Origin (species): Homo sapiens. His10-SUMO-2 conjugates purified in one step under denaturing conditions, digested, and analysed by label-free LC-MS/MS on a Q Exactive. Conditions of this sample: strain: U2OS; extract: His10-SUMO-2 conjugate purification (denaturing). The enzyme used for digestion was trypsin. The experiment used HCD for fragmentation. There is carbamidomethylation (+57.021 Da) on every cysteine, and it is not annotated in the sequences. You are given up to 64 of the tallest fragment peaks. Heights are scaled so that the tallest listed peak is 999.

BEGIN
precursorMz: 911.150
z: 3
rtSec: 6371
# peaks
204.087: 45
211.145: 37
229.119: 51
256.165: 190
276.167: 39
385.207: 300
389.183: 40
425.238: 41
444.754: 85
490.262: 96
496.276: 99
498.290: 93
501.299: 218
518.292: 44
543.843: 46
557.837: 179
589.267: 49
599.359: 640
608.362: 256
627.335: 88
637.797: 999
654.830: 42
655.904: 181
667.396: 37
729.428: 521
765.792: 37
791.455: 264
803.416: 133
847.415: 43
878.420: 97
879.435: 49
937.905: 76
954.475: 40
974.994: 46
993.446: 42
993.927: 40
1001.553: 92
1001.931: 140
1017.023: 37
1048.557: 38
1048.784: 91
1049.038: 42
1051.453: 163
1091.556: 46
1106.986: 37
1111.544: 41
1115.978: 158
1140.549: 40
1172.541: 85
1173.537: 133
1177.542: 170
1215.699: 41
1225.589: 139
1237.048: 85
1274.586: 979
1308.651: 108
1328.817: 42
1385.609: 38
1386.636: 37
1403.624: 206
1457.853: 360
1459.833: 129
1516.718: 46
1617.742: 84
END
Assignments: 490.26 -> y4; 878.42 -> y8; 993.45 -> y9 +D; 1177.54 -> y11 +PS; 589.27 -> y11(2+); 1274.59 -> y12 +P; 637.80 -> y12(2+); 1403.62 -> y13 +E; 1516.72 -> y14 +I; 1617.74 -> y15 +T; 791.46 -> b6; 444.75 -> b7(2+) +P; 501.30 -> b8(2+) +L; 557.84 -> b9(2+) +L; 1215.70 -> b10 +T; 608.36 -> b10(2+); 1328.82 -> b11 +I; 1457.85 -> b12 +E; 729.43 -> b12(2+); 1385.61 -> y13-18; 599.36 -> b10-18(2+); 655.90 -> b11-18(2+); 211.15 -> int LP; 229.12 -> int VE
Suggested sequence: [Carbamyl]-LRVEHLPLLTIEPPSDSSVDLSDR, probability 90%
Modifications: carbamylation on the N-terminus; Calculated mass: 2730.4188 Da; Protein match: IQ motif and SEC7 domain-containing protein 1 (IQSEC1, Q6DN90); Residues: 372-395; Measured neutral mass: 2730.428 Da; Order taken from the database: L1-L6, P14-S15, S17-D20, L21-R24